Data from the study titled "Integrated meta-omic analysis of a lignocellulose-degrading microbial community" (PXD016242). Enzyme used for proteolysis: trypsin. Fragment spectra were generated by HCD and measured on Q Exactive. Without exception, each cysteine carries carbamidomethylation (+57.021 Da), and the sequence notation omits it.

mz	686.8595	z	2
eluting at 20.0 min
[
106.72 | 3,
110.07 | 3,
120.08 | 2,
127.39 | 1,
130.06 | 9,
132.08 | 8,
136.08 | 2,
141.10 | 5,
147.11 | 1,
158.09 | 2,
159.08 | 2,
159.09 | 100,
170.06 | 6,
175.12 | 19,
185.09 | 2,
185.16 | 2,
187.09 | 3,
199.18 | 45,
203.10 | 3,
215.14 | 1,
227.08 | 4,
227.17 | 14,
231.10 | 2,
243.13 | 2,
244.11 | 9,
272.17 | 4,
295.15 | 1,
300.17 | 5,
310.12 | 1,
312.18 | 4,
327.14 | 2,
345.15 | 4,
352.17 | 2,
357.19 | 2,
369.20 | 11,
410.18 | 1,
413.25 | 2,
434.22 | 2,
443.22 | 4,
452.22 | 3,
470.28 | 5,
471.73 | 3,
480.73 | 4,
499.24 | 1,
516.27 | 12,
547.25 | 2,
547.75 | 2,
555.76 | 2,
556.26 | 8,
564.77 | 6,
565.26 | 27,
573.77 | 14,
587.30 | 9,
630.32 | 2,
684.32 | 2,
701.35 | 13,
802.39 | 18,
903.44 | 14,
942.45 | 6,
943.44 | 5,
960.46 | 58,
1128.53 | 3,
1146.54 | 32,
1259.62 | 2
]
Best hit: LLWGTTNAFGHR, probability 99%
Calculated mass: 1371.7048 Da
Backbone bonds with an ion: 11 of 11
Protein match: Xylose isomerase (xylA2, L7VN56)
Protein's organism: Thermoclostridium stercorarium
Identified fragments: 175.12 y1 | 312.18 y2 | 369.20 y3 | 516.27 y4 | 587.30 y5 | 701.35 y6 | 802.39 y7 | 903.44 y8 | 452.22 y8(2+) | 960.46 y9 | 480.73 y9(2+) | 1146.54 y10 | 573.77 y10(2+) | 1259.62 y11 | 630.32 y11(2+) | 227.17 b2 | 413.25 b3 | 470.28 b4 | 158.09 y1-NH3 | 295.15 y2-NH3 | 352.17 y3-NH3 | 499.24 y4-NH3 | 684.32 y6-NH3 | 443.22 y8-H2O(2+) | 942.45 y9-H2O | 943.44 y9-NH3 | 471.73 y9-H2O(2+) | 1128.53 y10-H2O | 564.77 y10-H2O(2+) | 565.26 y10-NH3(2+) | 199.18 a2 | 159.08 int. GT | 185.09 int. TT-H2O | 203.10 int. TT | 244.11 int. WG | 272.17 int. LW-CO | 300.17 int. LW | 327.14 int. WGT-H2O | 345.15 int. WGT | 357.19 int. LWG | 110.07 imm. H | 120.08 imm. F | 159.09 imm. W